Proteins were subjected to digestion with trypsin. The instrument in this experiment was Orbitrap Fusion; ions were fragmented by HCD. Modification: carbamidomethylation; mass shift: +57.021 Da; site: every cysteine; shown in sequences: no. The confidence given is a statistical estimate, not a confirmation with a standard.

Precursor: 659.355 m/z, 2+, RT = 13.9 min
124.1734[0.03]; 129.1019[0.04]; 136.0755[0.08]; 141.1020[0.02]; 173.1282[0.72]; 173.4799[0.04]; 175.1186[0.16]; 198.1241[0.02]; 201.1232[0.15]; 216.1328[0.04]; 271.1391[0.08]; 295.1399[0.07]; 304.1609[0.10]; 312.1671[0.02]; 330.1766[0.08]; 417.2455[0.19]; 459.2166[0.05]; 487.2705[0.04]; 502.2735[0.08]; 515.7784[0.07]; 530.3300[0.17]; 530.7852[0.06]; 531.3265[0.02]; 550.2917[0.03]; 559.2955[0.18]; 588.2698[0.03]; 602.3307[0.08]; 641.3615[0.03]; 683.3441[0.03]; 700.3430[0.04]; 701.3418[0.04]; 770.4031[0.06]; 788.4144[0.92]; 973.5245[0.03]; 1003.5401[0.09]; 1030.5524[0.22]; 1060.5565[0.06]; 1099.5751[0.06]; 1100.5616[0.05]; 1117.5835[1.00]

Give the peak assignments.
175.1186 is y1 +R, 304.1609 is y2 +E, 417.2455 is y3 +L, 530.3300 is y4 +I, 788.4144 is y6 +EE, 1030.5524 is y7 +K(gg), 515.7784 is y7^2, 1117.5835 is y8 +S, 559.2955 is y8^2, 201.1232 is b2 +SI, 641.3615 is y5-H2O, 770.4031 is y6-H2O, 1099.5751 is y8-H2O, 1100.5616 is y8-NH3, 550.2917 is y8-H2O^2, 173.1282 is a2, 312.1671 is int(SK(gg)-H2O), 330.1766 is int(SK(gg)), 459.2166 is int(SK(gg)E)

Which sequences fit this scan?
SISK(gg)EEILER, confident, 99%

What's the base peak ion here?
At m/z 1117.5835: y8, corresponding to the last 8 residues (SKEEILER), charge 1+.

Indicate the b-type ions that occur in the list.
b2.

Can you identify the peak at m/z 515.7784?
At m/z 515.7784: y7^2, corresponding to the last 7 residues (KEEILER), charge 2+.